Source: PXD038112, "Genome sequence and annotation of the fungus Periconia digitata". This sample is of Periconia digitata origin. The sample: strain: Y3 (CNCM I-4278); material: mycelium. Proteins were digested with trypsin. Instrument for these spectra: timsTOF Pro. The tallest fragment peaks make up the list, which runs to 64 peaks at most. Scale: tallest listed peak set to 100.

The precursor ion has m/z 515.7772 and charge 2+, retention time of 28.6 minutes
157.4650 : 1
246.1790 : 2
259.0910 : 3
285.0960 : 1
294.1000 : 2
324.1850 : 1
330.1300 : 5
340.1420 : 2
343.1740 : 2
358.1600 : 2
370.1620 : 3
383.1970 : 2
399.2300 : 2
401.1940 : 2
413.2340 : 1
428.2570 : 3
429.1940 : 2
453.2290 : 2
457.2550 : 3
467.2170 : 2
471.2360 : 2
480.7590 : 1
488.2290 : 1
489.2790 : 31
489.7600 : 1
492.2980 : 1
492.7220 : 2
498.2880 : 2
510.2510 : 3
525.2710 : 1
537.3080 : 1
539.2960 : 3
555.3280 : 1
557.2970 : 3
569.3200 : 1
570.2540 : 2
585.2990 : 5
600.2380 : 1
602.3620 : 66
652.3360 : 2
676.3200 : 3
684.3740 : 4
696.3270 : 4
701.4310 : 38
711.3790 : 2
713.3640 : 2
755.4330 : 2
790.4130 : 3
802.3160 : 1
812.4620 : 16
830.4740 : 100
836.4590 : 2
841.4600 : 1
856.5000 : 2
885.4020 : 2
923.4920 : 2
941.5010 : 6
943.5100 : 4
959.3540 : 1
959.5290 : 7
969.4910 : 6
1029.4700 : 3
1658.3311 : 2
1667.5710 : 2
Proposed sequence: AEEVLGWVK (99%)
Modifications: none; Molecular formula: C48H75N11O14; Calculated mass: 1029.5495 Da; Precursor mass error: -9.4 ppm; Share of listed intensity explained: 72%; Backbone bonds with an ion: 6 of 8; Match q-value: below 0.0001; Taxon: Periconia digitata
Labelled peaks: 246.1790 (y2), 259.0910 (int. EE), 330.1300 (b3), 343.1740 (int. GWV), 358.1600 (int. EEV), 429.1940 (b4), 489.2790 (y4), 602.3620 (y5), 701.4310 (y6), 812.4620 (y7-H2O), 830.4740 (y7), 941.5010 (y8-H2O), 959.5290 (y8)